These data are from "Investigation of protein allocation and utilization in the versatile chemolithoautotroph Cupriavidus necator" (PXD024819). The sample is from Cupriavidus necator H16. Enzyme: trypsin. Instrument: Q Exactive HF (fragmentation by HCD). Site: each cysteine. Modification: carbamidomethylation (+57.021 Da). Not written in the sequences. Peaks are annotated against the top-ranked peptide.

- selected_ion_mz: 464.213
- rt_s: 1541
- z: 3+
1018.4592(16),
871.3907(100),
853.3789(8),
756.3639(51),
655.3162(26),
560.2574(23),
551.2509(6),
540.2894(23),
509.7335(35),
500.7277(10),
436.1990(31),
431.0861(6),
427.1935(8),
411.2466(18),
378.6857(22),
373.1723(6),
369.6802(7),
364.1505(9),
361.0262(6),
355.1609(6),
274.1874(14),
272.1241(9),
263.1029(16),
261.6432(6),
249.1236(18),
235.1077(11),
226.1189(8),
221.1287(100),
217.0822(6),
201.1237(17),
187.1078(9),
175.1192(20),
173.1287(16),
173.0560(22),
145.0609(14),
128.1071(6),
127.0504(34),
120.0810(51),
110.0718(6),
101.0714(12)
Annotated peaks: 110.0718 is imm(H); 120.0810 is imm(F); 145.0609 is a2; 173.0560 is b2; 173.1287 is int VT-CO; 175.1192 is y1; 201.1237 is int VT; 217.0822 is int DT; 221.1287 is int TF-CO; 235.1077 is int FD-CO; 249.1236 is int TF; 261.6432 is y4-H2O^2+; 263.1029 is int FD; 272.1241 is b3; 274.1874 is y2; 355.1609 is b4-H2O; 364.1505 is int TFD; 369.6802 is y6-H2O^2+; 373.1723 is b4; 378.6857 is y6^2+; 411.2466 is y3; 427.1935 is y7-H2O^2+; 436.1990 is y7^2+; 500.7277 is y8-H2O^2+; 509.7335 is y8^2+; 540.2894 is y4; 551.2509 is y9-H2O^2+; 560.2574 is y9^2+; 655.3162 is y5; 756.3639 is y6; 853.3789 is y7-H2O; 871.3907 is y7; 1018.4592 is y8
Putative peptide: GDVTFDTDEHVR - 99%
Elemental formula: C58H87N17O23 | Backbone bonds with an ion: 10 of 11 | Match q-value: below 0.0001 | Residues the ladder does not order: G1-D2